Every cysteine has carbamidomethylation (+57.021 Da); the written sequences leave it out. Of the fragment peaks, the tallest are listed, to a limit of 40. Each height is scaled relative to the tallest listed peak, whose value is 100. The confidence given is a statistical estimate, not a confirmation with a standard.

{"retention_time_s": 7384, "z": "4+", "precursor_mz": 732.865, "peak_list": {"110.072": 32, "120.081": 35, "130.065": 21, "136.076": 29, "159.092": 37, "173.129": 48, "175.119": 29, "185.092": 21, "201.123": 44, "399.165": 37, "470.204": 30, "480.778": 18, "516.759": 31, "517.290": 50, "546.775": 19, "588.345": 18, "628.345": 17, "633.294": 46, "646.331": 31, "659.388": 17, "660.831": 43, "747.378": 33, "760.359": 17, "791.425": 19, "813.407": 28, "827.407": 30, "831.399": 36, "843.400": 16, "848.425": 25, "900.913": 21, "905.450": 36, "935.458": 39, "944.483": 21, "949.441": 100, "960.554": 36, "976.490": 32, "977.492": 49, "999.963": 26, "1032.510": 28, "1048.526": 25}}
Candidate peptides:
#1 LTLHYPTEHVEFWVGSPSTTEGWVR, 99%
Mods: none; Backbone bonds with an ion: 12 of 24; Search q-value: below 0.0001; Taxon: Mus musculus; Order not fixed by the main ion series: L1-Y5, P6-H9, V10-E11, F12-W13, V14-G15, G22-V24
Labelled peaks:
y1	175.12
y4	517.29
y5	646.33
y6	747.38
y7	848.43
y8	935.46
y9	1032.51
y9 2+	516.76
b5	628.35
b9 2+	546.78
b11 2+	660.83
b13 2+	827.41
b15 2+	905.45
y7-NH3	831.40
int(SP)	185.09
imm. H	110.07
imm. F	120.08
imm. Y	136.08
imm. W	159.09

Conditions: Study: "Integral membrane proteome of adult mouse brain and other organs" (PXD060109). The sample is from Mus musculus. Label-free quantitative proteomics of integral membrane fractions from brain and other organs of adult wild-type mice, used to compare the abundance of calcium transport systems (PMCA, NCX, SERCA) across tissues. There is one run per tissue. Sample details: genotype: wild type; material: spleen; extract: integral membrane fraction (carbonate-extracted); time: adult. The protease used was trypsin.